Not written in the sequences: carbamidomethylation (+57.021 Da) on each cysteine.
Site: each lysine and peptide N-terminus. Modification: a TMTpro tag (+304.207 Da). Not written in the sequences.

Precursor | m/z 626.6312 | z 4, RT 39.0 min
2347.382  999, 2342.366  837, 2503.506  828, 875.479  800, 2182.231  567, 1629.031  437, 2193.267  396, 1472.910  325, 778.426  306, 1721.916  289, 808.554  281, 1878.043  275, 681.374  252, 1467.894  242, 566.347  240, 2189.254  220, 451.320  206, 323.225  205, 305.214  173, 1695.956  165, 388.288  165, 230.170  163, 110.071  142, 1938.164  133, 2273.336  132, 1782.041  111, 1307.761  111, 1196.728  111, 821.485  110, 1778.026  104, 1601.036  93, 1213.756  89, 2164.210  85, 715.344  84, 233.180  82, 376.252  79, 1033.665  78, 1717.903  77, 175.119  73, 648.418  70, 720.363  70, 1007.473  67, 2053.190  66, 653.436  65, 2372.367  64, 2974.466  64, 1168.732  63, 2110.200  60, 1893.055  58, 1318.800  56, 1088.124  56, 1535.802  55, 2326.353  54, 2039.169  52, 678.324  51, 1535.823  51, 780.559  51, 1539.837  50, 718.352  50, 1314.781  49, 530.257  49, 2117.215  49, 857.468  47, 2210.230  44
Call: AKPQYKPPDDK (firm)
Molecular formula: C90[13C]28H191N19[15N]8O30; Mass error: +0.2 ppm; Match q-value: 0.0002; Species: Rattus norvegicus; Order not fixed by the main ion series: P3-Q4
Identified fragments: 2503.506 [prec], 875.479 [y5], 1629.031 [b6], 778.426 [y4], 808.554 [b2], 681.374 [y3], 566.347 [y2], 451.320 [y1], 305.214 [whole tag], 1695.956 [y9], 1938.164 [b9], 1196.728 [b5], 821.485 [KPQY internal], 1601.036 [a6], 376.252 [b1], 1033.665 [b4], 2053.190 [b10], 1168.732 [a5], 780.559 [a2], 857.468 [y5-H2O]

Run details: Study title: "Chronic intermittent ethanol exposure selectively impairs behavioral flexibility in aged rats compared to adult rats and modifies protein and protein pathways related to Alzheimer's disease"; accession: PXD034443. Species of origin: Rattus norvegicus. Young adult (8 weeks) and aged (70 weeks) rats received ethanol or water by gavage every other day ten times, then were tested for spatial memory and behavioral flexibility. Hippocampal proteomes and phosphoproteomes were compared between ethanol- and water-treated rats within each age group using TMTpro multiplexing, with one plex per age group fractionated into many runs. Conditions of this sample: material: hippocampus; time: young adult (8 weeks old at start); tmt mix: ethanol gavage and water gavage rats; fraction: 13. Digestion of the proteins employed trypsin. Analysis was carried out on Q Exactive HF.